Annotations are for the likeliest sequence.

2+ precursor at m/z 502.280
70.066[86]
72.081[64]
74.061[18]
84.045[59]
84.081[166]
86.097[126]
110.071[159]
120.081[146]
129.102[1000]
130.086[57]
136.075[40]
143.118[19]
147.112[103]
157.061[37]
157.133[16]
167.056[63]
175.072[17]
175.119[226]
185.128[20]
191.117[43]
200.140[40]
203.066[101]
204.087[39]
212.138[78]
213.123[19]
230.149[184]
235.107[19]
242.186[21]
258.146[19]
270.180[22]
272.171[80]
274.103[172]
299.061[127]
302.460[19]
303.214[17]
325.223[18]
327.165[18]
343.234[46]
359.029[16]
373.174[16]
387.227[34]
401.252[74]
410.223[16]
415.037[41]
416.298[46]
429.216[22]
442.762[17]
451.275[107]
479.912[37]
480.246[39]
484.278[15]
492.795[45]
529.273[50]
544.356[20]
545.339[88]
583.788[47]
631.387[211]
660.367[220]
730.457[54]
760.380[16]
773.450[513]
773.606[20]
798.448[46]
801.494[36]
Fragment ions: 147.112: y1; 303.214: y2; 416.298: y3; 544.356: y4; 631.387: y5; 730.457: y6; 801.494: y7; 401.252: y7^2; 203.066: b2; 274.103: b3; 373.174: b4; 129.102: y1-H2O; 130.086: y1-NH3; 175.072: a2; 258.146: internal-AVS; 72.081: V immonium; 84.045: Q-NH3 immonium; 84.081: K-NH3 immonium; 86.097: L/I immonium
Candidate: SDAVSQLRK, probability 0.99
Modified residues: none | Share of listed intensity explained: 44% | Bond coverage: 7 of 8 | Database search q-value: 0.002 | Species: Nasonia vitripennis | Observed mass: 1002.545 Da | Cleavage: one end was not made by the enzyme | Residues the ladder does not order: S1-D2

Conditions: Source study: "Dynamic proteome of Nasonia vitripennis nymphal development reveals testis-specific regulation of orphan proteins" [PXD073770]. Sample organism: Nasonia vitripennis. Digestion enzyme: trypsin. Spectra were acquired on Q Exactive HF.